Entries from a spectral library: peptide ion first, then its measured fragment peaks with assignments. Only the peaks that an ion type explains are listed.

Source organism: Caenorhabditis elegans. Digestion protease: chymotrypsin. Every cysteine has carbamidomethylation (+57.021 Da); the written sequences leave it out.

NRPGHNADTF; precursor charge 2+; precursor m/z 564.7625
Masse 862.393 Int. 100 b8
Masse 676.328 Int. 95 b6
Masse 562.285 Int. 74 b5
Masse 534.290 Int. 44 a5
Masse 747.366 Int. 38 b7
Masse 271.152 Int. 31 b2
Masse 254.125 Int. 28 b2-NH3
Masse 845.367 Int. 27 b8-NH3
Masse 648.334 Int. 15 a6
Masse 945.430 Int. 14 b9-H2O
Masse 166.086 Int. 13 y1
Masse 592.248 Int. 12 PGHNAD internal
Masse 719.370 Int. 11 a7
Masse 425.226 Int. 11 b4
Masse 267.134 Int. 11 y2
Masse 963.440 Int. 9 b9
Masse 120.081 Int. 9 immonium F
Masse 186.087 Int. 8 NA internal
Masse 422.695 Int. 6 b8-H2O^2
Masse 110.071 Int. 6 immonium H
Masse 217.082 Int. 6 DT internal
Masse 406.185 Int. 5 PGHN internal
Masse 729.357 Int. 5 b7-H2O
Masse 477.221 Int. 5 PGHNA internal
Masse 364.151 Int. 4 y3-H2O
Masse 249.124 Int. 4 y2-H2O
Masse 858.376 Int. 4 y8
Masse 545.259 Int. 4 b5-NH3
Masse 189.087 Int. 4 DT-CO internal
Masse 935.448 Int. 4 a9
Masse 658.319 Int. 3 b6-H2O
Masse 158.092 Int. 3 NA-CO internal
Masse 252.109 Int. 3 HN internal
Masse 301.114 Int. 3 NAD internal
Masse 704.301 Int. 3 y6
Masse 292.141 Int. 3 PGH internal
Masse 438.174 Int. 2 HNAD internal
ID confidence: secure

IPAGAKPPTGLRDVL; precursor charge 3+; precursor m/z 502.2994
Masse 967.557 Int. 100 y9
Masse 870.505 Int. 26 y8
Masse 1294.749 Int. 17 y13
Masse 1391.801 Int. 14 y14
Masse 297.155 Int. 10 PAGA internal
Masse 141.102 Int. 9 PA-CO internal
Masse 226.118 Int. 7 PAG internal
Masse 773.452 Int. 7 y7
Masse 672.403 Int. 6 y6
Masse 425.250 Int. 6 PAGAK internal
Masse 1223.711 Int. 6 y12
Masse 200.139 Int. 6 AK internal
Masse 169.097 Int. 6 PA internal
Masse 949.546 Int. 5 y9-H2O
Masse 1095.651 Int. 4 y10
Masse 183.149 Int. 4 a2
Masse 1373.791 Int. 4 b14
Masse 257.161 Int. 3 GAK internal
Masse 638.873 Int. 3 y13-H2O^2
Masse 475.276 Int. 3 y9-H2O^2
Masse 211.144 Int. 3 b2
Masse 328.198 Int. 2 AGAK internal
Masse 522.304 Int. 2 PAGAKP internal
Masse 132.102 Int. 2 y1
Masse 427.244 Int. 2 y8-NH3^2
Masse 622.366 Int. 1 PPTGLR internal
Masse 171.112 Int. 1 GL internal
Masse 852.493 Int. 1 y8-H2O
ID confidence: secure

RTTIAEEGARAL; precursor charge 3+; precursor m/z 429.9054
Masse 487.299 Int. 100 y5
Masse 472.289 Int. 62 b4
Masse 543.325 Int. 61 b5
Masse 444.293 Int. 53 a4
Masse 616.342 Int. 53 y6
Masse 359.204 Int. 44 b3
Masse 515.331 Int. 42 a5
Masse 672.368 Int. 34 b6
Masse 644.373 Int. 26 a6
Masse 745.385 Int. 23 y7
Masse 598.332 Int. 18 y6-H2O
Masse 727.374 Int. 15 y7-H2O
Masse 201.087 Int. 11 AE internal
Masse 228.134 Int. 9 b4-NH3^2
Masse 331.209 Int. 9 a3
Masse 285.167 Int. 9 GAR internal
Masse 359.241 Int. 9 y3
Masse 341.194 Int. 8 b3-H2O
Masse 816.421 Int. 8 y8
Masse 173.092 Int. 7 AE-CO internal
Masse 185.129 Int. 6 y2-H2O
Masse 203.139 Int. 6 y2
Masse 129.066 Int. 5 GA internal
Masse 414.210 Int. 4 EGAR internal
ID confidence: secure